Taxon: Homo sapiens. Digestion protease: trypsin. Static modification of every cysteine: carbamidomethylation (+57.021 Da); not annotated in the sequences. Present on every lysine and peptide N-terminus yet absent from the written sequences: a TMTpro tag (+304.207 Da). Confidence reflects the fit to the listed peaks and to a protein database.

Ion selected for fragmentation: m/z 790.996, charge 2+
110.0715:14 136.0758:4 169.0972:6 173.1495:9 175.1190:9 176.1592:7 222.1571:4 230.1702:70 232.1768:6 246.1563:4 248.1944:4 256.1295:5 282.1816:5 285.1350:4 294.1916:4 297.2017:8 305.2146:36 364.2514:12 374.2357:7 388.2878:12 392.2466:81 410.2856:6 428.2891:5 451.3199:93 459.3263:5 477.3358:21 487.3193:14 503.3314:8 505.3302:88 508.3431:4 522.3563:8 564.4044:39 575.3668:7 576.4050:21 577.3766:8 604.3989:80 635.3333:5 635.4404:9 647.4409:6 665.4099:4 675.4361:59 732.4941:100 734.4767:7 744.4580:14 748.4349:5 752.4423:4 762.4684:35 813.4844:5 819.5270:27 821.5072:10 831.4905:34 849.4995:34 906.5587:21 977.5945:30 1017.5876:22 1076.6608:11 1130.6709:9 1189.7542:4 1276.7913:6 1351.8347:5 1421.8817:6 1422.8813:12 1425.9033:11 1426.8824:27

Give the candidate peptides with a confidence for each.
1. SLVASSPALK (confidence 0.99)

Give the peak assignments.
y4 = 732.4941, y1 = 451.3199, b2 = 505.3302, b1 = 392.2466, b3 = 604.3989, b4 = 675.4361, y2 = 564.4044, tag ion = 305.2146, b5 = 762.4684, b6-H2O = 831.4905, b6 = 849.4995, y7 = 977.5945, y5 = 819.5270, b8 = 1017.5876, y6 = 906.5587, a3 = 576.4050, a2 = 477.3358, b2-H2O = 487.3193, b5-H2O = 744.4580, a1 = 364.2514, y8 = 1076.6608, a6 = 821.5072, b9 = 1130.6709, y3 = 635.4404, a5 = 734.4767, internal PA = 169.0972, a4 = 647.4409, internal SPA = 256.1295, internal PAL = 282.1816, y9 = 1189.7542

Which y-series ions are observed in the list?
y1, y2, y3, y4, y5, y6, y7, y8 and y9.

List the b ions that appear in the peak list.
b1, b2, b3, b4, b5, b6, b8 and b9.